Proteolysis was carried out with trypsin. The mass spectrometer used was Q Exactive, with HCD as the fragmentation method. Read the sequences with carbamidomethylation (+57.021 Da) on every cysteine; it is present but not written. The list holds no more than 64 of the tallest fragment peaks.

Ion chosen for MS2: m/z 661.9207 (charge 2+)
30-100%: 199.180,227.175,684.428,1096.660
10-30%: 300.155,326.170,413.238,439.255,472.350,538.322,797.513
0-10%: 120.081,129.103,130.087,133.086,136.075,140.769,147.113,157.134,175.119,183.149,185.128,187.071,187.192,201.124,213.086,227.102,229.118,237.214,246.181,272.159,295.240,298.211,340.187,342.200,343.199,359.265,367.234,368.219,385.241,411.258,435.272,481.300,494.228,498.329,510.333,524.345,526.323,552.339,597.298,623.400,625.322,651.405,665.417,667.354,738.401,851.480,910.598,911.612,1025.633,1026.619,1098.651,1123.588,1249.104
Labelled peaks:
147.113 y1 +K
246.181 y2 +V
359.265 y3 +L
472.350 y4 +L
684.428 y6 +PD
797.513 y7 +L
910.598 y8 +I
1096.660 y10 +AD
227.175 b2 +LI
298.211 b3 +A
413.238 b4 +D
526.323 b5 +I
851.480 b8 +LPD
129.103 y1-H2O
130.087 y1-NH3
199.180 a2
498.329 a5
157.134 IA-CO internal
185.128 IA internal
187.071 AD internal
201.124 DI-CO internal
213.086 PD internal
229.118 DI internal
300.155 IAD internal
326.170 LPD internal
342.200 DIL internal
439.255 DILP internal
538.322 PDLLV internal
Best match: LIADILPDLLVK
Match confidence: high, 99%
Close rivals: -
Chemical formula: C63H111N13O17 | Precursor mass error: +3.6 ppm | Observed mass: 1321.827 Da | Order taken from the database: P7-D8